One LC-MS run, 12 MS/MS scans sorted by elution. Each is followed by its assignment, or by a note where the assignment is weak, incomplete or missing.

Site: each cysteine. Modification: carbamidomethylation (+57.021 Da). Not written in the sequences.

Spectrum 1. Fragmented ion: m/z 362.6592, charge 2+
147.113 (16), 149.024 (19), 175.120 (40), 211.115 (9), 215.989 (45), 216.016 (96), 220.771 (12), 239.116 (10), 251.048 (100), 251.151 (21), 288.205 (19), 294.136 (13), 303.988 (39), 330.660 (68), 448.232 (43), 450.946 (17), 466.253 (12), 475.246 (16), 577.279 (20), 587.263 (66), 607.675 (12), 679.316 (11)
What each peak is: no ion series assigned
Match: not identified

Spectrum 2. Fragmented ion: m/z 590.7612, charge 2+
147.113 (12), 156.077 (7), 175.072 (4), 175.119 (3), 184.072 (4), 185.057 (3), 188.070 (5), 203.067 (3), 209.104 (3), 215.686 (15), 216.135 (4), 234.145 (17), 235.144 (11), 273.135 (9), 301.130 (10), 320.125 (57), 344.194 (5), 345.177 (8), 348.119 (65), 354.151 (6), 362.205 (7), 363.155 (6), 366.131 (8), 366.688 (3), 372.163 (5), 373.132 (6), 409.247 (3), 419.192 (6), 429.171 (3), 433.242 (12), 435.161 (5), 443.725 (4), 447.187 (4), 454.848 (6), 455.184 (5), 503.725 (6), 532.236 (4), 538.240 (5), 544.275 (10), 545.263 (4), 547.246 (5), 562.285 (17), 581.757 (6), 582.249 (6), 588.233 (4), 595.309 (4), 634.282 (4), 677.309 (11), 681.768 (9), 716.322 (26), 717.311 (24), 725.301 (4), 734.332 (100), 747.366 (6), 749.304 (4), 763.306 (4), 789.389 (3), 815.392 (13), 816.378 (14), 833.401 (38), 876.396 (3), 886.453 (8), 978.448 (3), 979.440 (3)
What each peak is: no ion series assigned
Match: not identified

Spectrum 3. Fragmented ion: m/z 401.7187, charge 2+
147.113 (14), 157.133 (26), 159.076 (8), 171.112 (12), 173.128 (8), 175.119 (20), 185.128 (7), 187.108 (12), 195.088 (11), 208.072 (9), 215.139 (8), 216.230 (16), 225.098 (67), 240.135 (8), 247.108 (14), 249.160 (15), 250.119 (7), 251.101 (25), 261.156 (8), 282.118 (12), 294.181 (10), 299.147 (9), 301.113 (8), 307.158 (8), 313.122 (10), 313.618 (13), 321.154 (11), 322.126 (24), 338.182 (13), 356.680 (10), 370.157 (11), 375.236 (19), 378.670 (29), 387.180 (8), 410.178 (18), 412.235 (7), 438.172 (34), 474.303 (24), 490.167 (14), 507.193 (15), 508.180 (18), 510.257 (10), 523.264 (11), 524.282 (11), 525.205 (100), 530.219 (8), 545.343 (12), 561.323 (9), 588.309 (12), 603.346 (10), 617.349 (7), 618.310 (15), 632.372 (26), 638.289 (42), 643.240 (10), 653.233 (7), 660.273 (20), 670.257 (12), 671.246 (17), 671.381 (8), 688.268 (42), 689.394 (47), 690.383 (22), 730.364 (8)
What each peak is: no ion series assigned
Match: unassigned

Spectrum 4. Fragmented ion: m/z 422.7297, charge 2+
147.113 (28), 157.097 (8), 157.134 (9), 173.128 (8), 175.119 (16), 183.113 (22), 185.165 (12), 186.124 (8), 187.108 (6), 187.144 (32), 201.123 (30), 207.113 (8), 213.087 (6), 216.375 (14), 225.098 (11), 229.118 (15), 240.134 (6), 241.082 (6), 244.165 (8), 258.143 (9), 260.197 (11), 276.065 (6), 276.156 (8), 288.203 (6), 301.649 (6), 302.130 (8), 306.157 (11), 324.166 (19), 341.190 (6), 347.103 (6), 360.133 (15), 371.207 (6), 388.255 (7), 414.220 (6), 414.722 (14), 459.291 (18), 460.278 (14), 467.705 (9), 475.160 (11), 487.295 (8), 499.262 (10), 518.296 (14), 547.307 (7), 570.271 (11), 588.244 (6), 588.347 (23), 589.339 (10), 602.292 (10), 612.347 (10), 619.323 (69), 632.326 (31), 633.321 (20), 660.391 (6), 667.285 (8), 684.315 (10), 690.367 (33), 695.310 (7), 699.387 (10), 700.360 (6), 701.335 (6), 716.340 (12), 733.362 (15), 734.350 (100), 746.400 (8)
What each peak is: y1 = 147.113, y2-17 = 258.143, y3 = 388.255, precursor-17^2+ = 414.220, y4 = 459.291, y5 = 588.347
Match: GQAEALQK
Reliability: less likely
Runners-up: QQEAQLK (less likely)

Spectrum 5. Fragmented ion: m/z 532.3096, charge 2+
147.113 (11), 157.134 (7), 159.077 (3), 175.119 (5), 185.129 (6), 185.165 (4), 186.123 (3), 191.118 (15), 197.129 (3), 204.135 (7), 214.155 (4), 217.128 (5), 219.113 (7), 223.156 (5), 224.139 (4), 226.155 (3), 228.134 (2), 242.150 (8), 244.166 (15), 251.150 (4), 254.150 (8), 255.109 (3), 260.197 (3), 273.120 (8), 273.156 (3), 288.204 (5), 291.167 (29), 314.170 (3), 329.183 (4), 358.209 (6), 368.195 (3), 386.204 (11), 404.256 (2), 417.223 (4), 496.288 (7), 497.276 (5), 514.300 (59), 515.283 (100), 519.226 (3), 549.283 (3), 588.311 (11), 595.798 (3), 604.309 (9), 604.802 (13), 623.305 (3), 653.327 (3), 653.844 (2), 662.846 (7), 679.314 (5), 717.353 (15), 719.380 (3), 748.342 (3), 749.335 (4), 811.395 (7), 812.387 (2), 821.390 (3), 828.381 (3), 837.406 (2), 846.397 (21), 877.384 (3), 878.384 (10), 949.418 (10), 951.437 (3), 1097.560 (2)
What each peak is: no ion series assigned
Match: not identified

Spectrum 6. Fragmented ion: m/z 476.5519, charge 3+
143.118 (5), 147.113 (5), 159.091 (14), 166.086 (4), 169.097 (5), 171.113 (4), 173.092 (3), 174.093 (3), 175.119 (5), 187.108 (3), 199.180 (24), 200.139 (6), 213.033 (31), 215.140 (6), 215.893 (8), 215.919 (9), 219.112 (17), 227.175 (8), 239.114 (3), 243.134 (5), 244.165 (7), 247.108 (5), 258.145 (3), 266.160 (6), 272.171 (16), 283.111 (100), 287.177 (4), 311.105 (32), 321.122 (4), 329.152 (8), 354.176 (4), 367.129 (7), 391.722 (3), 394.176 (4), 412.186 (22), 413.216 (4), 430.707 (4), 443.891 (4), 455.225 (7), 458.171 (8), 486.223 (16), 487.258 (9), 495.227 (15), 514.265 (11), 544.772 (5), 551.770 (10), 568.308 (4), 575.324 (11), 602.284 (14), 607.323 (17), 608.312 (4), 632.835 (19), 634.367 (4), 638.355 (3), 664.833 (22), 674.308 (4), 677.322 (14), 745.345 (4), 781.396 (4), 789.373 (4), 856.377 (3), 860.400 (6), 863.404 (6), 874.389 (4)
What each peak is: no ion series assigned
Match: unidentified

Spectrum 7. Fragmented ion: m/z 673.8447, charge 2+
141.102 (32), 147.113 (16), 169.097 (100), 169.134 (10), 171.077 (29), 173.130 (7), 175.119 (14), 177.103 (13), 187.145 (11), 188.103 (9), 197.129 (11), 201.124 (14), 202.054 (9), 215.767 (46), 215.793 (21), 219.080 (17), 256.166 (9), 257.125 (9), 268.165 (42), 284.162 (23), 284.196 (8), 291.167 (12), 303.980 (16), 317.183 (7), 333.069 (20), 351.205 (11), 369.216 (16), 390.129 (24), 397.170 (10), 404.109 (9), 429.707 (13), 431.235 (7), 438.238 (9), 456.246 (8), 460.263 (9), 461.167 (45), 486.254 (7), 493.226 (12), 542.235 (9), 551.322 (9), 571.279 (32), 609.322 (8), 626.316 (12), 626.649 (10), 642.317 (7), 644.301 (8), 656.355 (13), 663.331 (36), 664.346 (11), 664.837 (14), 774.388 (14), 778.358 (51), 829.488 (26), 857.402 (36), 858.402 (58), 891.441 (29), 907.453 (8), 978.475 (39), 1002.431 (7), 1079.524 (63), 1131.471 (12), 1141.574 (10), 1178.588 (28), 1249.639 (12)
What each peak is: a2 = 141.102, b2 = 169.097, y1 = 175.119, b3 = 268.165, b4-18 = 351.205, b4 = 369.216, b6-18 = 551.322, precursor-18^2+ = 664.837, y6 = 778.358, y8 = 978.475, y9 = 1079.524, y10 = 1178.588
Match: APVTTVLCGLCR
Reliability: less likely

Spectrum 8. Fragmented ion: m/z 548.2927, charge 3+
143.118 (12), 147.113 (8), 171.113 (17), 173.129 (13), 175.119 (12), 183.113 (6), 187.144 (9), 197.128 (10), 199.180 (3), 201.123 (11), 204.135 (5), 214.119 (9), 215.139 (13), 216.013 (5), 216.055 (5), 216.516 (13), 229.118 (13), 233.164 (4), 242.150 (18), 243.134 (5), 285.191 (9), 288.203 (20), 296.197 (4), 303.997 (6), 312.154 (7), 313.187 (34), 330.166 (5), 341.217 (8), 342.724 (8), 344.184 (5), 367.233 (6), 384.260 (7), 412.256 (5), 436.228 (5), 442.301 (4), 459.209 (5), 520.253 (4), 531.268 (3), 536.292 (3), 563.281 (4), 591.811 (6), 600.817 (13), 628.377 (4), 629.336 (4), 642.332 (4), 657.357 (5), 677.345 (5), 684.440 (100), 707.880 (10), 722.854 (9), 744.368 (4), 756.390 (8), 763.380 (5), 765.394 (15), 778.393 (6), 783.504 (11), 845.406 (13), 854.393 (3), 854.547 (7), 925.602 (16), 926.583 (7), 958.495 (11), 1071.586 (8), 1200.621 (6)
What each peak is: y1 = 175.119, a2 = 201.123, b2 = 229.118, b3-18 = 312.154, b3 = 330.166, y9^2+ = 536.292, y10-18^2+ = 591.811, y10^2+ = 600.817, y11^2+ = 657.357, b12-18^2+ = 677.345, y12^2+ = 707.880, y9 = 1071.586, y10 = 1200.621
Match: DITLEASRENNKPR
Reliability: about even

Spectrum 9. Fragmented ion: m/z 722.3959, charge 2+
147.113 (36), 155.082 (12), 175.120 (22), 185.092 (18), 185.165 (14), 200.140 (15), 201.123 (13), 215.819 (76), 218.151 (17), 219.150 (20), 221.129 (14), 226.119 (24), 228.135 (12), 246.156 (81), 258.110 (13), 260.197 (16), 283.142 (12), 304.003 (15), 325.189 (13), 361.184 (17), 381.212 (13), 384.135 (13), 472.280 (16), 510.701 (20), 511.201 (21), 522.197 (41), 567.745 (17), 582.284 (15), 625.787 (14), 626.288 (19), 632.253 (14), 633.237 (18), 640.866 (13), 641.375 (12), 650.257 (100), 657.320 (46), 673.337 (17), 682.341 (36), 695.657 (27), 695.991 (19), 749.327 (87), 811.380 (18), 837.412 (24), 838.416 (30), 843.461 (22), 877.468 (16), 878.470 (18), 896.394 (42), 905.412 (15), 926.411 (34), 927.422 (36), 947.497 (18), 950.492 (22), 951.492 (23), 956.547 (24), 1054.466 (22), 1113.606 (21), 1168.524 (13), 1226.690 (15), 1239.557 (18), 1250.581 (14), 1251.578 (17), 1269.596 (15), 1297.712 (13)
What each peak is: y1 = 147.113, y2 = 260.197, y4 = 472.280, y13^2+ = 640.866, y8 = 843.461, y9 = 956.547
Match: YPGAVLSGNLPDLK
Reliability: more likely than not

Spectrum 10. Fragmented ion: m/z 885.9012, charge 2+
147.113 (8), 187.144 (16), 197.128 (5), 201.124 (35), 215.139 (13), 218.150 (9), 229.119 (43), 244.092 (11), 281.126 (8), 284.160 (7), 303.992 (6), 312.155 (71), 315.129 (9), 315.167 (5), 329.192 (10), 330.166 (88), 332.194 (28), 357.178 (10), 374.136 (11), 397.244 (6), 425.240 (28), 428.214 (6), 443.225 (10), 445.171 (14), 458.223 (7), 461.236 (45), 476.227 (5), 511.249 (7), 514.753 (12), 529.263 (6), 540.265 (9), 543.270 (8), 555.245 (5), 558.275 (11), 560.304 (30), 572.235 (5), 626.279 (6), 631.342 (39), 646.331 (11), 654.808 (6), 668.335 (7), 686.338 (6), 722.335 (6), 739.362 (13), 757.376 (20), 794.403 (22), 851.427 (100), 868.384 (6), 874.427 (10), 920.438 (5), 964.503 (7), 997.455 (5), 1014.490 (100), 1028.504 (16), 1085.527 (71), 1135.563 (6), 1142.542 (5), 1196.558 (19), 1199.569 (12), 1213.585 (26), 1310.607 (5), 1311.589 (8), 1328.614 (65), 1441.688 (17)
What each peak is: y1 = 147.113, y4-17 = 543.270, y4 = 560.304, b5 = 626.279, b6-17 = 722.335, b6 = 739.362
Match: CIHQSLEDNNRCPK
Reliability: less likely
Likely interfering peptide: DLTLDQAYGYAVENAK (2+), giving b2 = 229.119, y3 = 332.194, y6 = 631.342, b6 = 686.338, b7 = 757.376, b8 = 920.438

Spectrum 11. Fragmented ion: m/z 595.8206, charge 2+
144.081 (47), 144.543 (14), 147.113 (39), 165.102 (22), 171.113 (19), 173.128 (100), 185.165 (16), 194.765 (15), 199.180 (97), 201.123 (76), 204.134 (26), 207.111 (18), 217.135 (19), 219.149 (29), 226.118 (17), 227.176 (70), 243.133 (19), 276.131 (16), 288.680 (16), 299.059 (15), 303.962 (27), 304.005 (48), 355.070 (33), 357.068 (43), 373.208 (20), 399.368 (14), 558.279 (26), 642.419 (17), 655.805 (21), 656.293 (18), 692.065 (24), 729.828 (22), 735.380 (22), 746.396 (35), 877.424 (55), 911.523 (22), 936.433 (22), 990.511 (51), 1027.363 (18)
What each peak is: y1 = 147.113, a2 = 173.128, b2 = 201.123, y6 = 746.396, y7 = 877.424, y8 = 990.511
Match: SLLMEDLLEK
Reliability: more likely than not

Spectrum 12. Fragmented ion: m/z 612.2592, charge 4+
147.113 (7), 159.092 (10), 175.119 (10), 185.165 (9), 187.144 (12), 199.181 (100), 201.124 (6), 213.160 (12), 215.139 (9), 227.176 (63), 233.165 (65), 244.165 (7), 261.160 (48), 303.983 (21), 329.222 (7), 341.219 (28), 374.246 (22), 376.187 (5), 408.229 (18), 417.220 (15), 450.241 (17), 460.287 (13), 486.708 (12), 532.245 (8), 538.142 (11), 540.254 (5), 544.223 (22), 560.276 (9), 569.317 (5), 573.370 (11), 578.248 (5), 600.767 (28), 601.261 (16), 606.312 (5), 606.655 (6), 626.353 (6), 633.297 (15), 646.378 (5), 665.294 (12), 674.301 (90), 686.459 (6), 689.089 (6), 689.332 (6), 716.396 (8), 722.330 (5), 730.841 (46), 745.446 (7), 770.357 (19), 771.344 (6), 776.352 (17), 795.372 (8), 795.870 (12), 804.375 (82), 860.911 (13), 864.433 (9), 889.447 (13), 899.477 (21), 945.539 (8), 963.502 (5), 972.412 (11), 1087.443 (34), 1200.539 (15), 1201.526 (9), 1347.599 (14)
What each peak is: no ion series assigned
Match: unidentified
Some peaks fit a peptide that may have been co-isolated: ILFIFIDSDHTDNQR (3+), giving y1 = 175.119, b2 = 227.176, b3 = 374.246, y3 = 417.220, y4 = 532.245, y5 = 633.297, y6 = 770.357, y8 = 972.412, y9 = 1087.443, y11 = 1347.599

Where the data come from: Sample species: Bos taurus. Recorded for this sample: material: testes parenchyma. The enzyme used for digestion was trypsin. Which instrument and fragmentation? Q Exactive and HCD.